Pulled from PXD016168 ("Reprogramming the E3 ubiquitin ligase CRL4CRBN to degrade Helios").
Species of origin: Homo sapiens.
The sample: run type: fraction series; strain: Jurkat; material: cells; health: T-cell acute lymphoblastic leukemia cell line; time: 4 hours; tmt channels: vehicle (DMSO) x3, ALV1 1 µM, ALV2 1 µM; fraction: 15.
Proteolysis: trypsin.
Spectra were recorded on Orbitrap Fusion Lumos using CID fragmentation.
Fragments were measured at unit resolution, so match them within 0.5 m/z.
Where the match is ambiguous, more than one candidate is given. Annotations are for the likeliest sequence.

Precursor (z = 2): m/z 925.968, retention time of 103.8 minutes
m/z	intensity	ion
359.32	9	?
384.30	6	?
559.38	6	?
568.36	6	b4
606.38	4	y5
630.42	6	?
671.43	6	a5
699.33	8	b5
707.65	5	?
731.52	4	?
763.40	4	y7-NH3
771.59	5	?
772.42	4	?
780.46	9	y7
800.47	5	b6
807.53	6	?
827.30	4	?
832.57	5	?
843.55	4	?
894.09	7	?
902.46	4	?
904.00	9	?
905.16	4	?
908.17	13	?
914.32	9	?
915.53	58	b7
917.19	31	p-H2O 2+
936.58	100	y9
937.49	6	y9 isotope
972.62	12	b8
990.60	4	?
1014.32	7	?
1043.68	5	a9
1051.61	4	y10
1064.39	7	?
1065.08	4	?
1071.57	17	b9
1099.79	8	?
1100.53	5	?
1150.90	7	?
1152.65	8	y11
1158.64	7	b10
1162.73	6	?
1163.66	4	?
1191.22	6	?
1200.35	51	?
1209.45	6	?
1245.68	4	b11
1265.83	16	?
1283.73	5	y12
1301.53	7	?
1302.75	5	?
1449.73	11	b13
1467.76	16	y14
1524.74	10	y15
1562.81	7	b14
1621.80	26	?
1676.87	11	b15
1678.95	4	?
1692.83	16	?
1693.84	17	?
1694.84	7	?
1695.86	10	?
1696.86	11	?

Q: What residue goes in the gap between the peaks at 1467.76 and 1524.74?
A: A gap of 56.98 fits glycine (G), residue mass 57.02.

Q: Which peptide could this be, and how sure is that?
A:
  (+229.16)-PGPSMTDGVSSGFLNR (almost certain, 99%)

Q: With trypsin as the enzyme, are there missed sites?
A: No, none.